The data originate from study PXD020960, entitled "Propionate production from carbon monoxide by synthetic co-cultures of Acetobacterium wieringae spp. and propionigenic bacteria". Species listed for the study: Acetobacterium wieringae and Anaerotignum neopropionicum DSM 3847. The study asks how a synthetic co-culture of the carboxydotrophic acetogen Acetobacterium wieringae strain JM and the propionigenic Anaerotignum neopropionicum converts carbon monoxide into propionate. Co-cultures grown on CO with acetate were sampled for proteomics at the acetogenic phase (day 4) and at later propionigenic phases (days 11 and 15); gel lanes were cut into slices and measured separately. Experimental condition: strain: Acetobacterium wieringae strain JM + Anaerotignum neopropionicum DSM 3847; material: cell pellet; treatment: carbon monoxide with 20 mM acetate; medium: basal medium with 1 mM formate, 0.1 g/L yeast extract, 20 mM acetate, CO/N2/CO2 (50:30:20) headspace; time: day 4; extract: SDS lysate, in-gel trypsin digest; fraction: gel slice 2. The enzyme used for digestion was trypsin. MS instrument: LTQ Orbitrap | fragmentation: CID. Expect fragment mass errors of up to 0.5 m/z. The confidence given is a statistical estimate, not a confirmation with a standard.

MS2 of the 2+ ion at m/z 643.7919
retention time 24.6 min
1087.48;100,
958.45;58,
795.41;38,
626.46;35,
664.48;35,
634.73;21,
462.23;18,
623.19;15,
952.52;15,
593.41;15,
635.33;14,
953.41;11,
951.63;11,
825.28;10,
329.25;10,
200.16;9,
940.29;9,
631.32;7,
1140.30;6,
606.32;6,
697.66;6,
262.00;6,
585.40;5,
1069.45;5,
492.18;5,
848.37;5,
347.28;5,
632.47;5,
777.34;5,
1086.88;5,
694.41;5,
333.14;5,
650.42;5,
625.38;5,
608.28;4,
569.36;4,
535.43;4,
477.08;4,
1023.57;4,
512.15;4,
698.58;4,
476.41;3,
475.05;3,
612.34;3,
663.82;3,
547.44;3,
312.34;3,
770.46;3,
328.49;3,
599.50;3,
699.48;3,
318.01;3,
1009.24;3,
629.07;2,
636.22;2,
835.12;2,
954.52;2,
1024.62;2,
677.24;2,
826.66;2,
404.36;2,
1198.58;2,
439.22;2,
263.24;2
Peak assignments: 347.28 -> y3 | 462.23 -> y4 | 593.41 -> y5 | 664.48 -> y6 | 795.41 -> y7 | 958.45 -> y8 | 1087.48 -> y9 | 608.28 -> y10++ | 200.16 -> b2 | 492.18 -> b4 | 623.19 -> b5 | 694.41 -> b6 | 825.28 -> b7 | 940.29 -> b8 | 777.34 -> y7-H2O | 1069.45 -> y9-H2O | 1198.58 -> y10-NH3 | 475.05 -> b4-NH3 | 606.32 -> b5-NH3 | 677.24 -> b6-NH3 | 1009.24 -> b9-H2O | 329.25 -> b3 or y3-H2O | 634.73 -> p-H2O++
Putative peptide: AQEYMAMDSLK 99%
Modifications: none | Molecular formula: C54H87N13O19S2 | Theoretical neutral mass: 1285.5683 Da | Precursor error: +0.8 ppm | Matched intensity: 64% | Bonds covered: 8 of 10 | Source protein: Propanediol dehydratase large subunit (pduC, A0A1F2PG46)